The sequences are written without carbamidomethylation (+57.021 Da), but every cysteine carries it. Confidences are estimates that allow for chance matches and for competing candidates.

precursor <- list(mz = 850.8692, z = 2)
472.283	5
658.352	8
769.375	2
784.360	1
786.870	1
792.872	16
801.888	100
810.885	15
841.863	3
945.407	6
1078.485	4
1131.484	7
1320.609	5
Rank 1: RGS[Phospho]LEMSSDGEPLSR [0.85]; or anything else [0.15]
Chemical formula: C64H110N21O29PS
Calculated mass: 1699.7237 Da
Error: +0.1 ppm
Matched intensity: 80%
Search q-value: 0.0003
From protein: Zinc finger protein AEBP2 (AEBP2, Q6ZN18)
Neutral mass: 1699.724 Da
Ion assignments:
472.283	y4+
658.352	y6+
1078.485	y10+
1320.609	y12+
945.407	b9-H3PO4+
1131.484	b11-H3PO4+
801.888	p-H3PO4++
841.863	p-H2O++

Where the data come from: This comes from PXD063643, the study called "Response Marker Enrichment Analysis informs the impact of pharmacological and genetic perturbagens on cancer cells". Species sampled: Homo sapiens. The sample: strain: P31/FUJ; material: acute myeloid leukaemia cell line cells; health: acute myeloid leukaemia; treatment: cytarabine; dose: 2 µM; time: 6 h; extract: phosphopeptide enrichment (TiO2). The protease used was trypsin. MS instrument: Q Exactive.